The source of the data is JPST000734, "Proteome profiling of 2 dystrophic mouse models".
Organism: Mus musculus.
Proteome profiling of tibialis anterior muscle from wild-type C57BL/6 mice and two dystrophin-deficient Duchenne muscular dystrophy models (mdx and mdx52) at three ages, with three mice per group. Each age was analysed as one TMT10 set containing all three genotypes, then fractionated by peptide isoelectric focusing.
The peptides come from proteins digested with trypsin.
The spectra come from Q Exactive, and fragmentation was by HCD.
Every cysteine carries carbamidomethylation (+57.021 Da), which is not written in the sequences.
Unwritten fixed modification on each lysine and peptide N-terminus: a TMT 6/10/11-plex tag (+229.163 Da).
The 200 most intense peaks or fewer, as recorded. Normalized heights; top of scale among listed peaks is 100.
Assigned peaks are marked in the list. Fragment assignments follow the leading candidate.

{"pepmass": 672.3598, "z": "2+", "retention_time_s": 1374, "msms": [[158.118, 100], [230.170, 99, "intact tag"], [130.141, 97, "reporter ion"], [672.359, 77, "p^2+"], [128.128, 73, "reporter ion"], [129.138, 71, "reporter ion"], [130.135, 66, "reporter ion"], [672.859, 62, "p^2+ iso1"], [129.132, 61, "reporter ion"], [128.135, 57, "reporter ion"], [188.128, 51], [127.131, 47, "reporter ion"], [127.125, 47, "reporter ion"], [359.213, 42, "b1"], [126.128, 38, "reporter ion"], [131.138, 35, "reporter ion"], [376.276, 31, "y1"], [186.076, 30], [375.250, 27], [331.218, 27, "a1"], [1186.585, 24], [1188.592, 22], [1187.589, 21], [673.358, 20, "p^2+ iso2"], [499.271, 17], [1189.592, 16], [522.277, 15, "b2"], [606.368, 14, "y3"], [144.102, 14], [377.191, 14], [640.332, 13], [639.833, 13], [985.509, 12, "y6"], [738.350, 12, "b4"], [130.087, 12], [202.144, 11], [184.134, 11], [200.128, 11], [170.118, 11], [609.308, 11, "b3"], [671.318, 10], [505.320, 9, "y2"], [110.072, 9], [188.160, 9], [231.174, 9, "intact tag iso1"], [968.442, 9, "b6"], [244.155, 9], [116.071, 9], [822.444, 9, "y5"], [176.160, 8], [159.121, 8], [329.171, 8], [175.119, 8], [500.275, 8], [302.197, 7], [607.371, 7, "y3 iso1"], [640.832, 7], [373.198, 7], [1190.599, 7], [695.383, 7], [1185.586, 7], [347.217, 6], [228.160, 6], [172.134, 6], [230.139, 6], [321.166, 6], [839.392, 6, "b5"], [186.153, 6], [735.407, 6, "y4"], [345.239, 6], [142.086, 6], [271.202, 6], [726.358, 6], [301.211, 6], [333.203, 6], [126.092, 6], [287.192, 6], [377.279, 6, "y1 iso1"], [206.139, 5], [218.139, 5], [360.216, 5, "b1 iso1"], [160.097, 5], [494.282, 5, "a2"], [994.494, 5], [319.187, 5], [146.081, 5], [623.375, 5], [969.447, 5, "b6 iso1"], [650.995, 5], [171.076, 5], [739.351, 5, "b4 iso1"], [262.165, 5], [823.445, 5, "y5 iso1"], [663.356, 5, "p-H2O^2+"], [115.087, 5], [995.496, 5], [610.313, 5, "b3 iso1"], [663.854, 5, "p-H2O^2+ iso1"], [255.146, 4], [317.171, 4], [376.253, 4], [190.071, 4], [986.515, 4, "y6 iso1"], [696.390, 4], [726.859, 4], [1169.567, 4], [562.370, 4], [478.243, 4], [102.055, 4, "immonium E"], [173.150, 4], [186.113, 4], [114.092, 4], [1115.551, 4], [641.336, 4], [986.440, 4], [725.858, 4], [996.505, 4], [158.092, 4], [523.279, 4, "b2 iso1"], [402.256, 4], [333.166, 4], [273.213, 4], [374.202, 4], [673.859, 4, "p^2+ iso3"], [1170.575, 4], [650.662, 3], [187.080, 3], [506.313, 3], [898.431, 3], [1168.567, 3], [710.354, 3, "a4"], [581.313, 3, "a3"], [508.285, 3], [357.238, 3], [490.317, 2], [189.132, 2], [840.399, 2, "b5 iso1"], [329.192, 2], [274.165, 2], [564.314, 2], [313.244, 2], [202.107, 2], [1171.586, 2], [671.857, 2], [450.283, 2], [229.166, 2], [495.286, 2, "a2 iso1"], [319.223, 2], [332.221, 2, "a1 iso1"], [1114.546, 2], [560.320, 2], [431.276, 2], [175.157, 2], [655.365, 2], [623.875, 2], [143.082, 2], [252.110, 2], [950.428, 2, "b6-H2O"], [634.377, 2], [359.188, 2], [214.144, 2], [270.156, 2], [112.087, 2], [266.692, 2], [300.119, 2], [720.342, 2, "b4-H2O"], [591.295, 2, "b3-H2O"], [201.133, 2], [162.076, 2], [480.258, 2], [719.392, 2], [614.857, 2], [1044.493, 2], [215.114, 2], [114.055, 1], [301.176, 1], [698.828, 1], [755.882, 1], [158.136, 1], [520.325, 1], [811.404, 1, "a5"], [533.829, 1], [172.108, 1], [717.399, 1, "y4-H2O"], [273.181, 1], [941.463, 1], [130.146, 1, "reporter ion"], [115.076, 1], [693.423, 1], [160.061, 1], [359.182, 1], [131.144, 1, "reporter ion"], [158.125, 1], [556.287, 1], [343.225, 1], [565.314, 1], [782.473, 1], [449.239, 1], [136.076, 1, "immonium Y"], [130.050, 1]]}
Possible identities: {"EYSETEK": "99%"}
Mass error: +2.1 ppm; Protein: Multidrug resistance-associated protein 1 (Abcc1, O35379); Protein positions: 1263-1269; Observed mass: 1342.705 Da; Residues the ladder does not order: none